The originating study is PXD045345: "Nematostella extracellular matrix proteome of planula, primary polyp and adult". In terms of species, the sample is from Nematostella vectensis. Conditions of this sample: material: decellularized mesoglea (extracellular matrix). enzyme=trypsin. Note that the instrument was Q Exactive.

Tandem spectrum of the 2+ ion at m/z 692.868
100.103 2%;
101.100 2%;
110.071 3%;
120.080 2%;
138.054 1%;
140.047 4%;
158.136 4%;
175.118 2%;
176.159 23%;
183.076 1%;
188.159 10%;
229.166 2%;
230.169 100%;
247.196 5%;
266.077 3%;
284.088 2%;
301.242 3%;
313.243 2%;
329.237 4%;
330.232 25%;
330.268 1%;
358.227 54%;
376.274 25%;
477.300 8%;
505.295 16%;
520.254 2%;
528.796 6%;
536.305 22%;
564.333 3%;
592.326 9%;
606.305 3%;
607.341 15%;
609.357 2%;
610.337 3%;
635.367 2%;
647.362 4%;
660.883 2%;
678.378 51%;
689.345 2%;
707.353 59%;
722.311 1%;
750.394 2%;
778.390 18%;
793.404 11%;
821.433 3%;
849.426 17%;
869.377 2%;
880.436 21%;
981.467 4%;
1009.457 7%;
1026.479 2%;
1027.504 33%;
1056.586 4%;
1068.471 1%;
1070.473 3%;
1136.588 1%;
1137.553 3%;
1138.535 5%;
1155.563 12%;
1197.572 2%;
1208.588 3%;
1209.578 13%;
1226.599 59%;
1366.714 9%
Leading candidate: [+229.1629]-QFSDAAC[+57.0215]K[+229.1629] (prob. 99%)
Modified residues: a TMT 6/10/11-plex tag on the N-terminus, carbamidomethylation on C7 and a TMT 6/10/11-plex tag on K8; Calculated mass: 1383.7222 Da; Explained intensity: 70%; Bonds covered: 7 of 7; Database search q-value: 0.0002; Protein: Aspartate aminotransferase (NEMVEDRAFT_v1g246662, A7SPW2); Position in protein: 82-89; Organism: Nematostella vectensis; Neutral mass: 1383.721 Da; Order not shown by the fragments: none
Annotated peaks: Imm-F 120.080, intact tag 230.169, a1 330.232, b1 358.227, y1 376.274, a2 477.300, b2 505.295, y2 536.305, a3 564.333, b3 592.326, y3 607.341, y4 678.378, b4-H2O 689.345, b4 707.353, a5 750.394, b5 778.390, y5 793.404, a6 821.433, b6 849.426, y6 880.436, a7 981.467, b7 1009.457, y7 1027.504